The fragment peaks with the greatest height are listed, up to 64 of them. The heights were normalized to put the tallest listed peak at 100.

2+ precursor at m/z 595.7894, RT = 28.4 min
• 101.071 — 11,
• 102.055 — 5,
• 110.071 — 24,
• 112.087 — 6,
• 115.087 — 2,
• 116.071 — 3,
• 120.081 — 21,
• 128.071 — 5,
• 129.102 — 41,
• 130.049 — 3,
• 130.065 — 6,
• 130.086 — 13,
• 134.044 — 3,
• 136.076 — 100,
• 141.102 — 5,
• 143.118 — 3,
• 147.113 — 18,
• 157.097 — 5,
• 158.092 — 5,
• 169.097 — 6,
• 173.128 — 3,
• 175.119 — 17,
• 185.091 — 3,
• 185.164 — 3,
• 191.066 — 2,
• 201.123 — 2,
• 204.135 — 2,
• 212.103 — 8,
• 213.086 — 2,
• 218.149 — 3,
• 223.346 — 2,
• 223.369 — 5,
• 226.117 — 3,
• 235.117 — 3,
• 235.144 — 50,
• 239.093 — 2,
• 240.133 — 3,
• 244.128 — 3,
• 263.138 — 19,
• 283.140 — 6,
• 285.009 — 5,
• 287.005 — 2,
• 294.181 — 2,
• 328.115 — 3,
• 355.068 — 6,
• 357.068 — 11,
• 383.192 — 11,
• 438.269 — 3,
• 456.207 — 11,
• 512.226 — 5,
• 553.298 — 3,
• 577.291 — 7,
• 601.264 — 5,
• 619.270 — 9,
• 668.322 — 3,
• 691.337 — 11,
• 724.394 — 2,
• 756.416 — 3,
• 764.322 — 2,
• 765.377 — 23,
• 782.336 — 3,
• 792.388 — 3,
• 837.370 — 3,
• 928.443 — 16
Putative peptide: YVYPDDKYK, probability 0.99
Chemical formula: C57H79N11O17; Calculated mass: 1189.5655 Da; Error: -1.1 ppm; Backbone bonds with an ion: 6 of 8; Protein: Delta-1-pyrroline-5-carboxylate dehydrogenase, mitochondrial (ALDH4A1, P30038); Protein positions: 456-464; Protein's organism: Homo sapiens; Observed mass: 1189.564 Da
Peak identities: 147.113 y(1), 438.269 y(3), 553.298 y(4), 668.322 y(5), 765.377 y(6), 383.192 y(6)²⁺, 928.443 y(7), 263.138 b(2), 129.102 y(1)-H2O, 130.086 y(1)-NH3, 456.207 y(7)-NH3²⁺, 235.144 a(2), 185.091 internal PD-CO, 213.086 internal PD, 244.128 internal DK, 328.115 internal PDD, 619.270 internal PDDKY, 136.076 Imm-Y

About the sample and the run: The sample was taken from Homo sapiens. Conditions of this sample: material: liver tissue; method: LC-MS/MS, Q Exactive HF. The spectra were recorded with HCD fragmentation.